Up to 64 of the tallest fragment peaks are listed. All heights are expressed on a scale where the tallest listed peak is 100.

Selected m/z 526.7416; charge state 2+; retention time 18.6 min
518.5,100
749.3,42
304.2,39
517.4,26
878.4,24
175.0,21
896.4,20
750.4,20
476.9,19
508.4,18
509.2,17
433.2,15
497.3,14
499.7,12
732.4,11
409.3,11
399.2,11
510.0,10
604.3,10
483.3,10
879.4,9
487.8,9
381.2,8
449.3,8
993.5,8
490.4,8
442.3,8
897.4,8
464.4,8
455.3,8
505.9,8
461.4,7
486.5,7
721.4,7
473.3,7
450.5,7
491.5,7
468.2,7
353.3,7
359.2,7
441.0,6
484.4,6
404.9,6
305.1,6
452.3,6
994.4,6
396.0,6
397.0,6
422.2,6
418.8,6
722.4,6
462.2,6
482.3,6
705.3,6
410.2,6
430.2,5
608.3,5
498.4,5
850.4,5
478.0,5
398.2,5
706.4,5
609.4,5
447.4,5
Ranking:
  RYENGEER	firm
Molecular formula: C42H65N15O17
Monoisotopic mass: 1051.4683 Da
Explained intensity: 33%
Bond coverage: 6 of 7
Labelled peaks:
175.0: y1
304.2: y2
433.2: y3
449.3: b3
473.3: y4-NH3
490.4: y4
604.3: y5
732.4: b6-NH3
749.3: b6
750.4: b6 iso1
850.4: a7
878.4: b7
879.4: b7 iso1
896.4: y7
897.4: y7 iso1

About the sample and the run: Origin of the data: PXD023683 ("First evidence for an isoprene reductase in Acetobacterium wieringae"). Experimental condition: organism: enrichment culture (Acetobacterium wieringae and Comamonas sp.); material: cells; medium: H2/bicarbonate minimal medium; treatment: no isoprene; time: 10 days. The protease used was trypsin. The instrument in this experiment was Orbitrap Fusion Lumos; ions were fragmented by HCD. Fragments were measured at unit resolution, so match them within 0.5 m/z.